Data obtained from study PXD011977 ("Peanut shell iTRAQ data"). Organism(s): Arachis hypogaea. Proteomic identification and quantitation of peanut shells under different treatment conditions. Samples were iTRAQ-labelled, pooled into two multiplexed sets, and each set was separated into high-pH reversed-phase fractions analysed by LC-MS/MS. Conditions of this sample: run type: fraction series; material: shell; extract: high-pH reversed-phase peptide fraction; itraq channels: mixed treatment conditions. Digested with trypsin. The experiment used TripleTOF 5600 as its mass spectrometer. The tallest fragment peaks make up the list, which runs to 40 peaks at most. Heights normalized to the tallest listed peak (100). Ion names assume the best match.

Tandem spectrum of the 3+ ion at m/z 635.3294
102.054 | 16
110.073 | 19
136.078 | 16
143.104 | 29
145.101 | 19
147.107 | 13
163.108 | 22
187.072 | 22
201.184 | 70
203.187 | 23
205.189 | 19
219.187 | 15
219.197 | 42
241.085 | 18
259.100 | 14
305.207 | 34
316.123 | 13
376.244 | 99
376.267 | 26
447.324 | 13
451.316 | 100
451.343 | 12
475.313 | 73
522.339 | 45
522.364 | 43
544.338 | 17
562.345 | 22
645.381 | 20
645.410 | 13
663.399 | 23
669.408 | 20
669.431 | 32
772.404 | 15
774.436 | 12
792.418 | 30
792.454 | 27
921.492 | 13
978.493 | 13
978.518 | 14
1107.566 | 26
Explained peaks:
mz,ion
451.316,y1 +K[iTRAQ8plex]
522.364,y2 +A
669.431,y3 +F
376.244,b1 +[iTRAQ8plex]-A
475.313,b2 +V
562.345,b3 +S
663.399,b4 +T
792.454,b5 +E
921.492,b6 +E
978.493,b7 +G
1107.566,b8 +E
544.338,b3-H2O
645.381,b4-H2O
774.436,b5-H2O
447.324,a2
187.072,internal EG
102.054,immonium E
Peptide: [iTRAQ8plex]-AVSTEEGEQFAK[iTRAQ8plex]
Match confidence: 99%
Theoretical neutral mass: 1903.0148 Da | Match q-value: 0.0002 | Protein match: Ras-related protein RABB1c (Ahy_A04g021041, A0A445DJI2) | Position in protein: 128-139 | Taxon: Arachis hypogaea | Observed mass: 1902.966 Da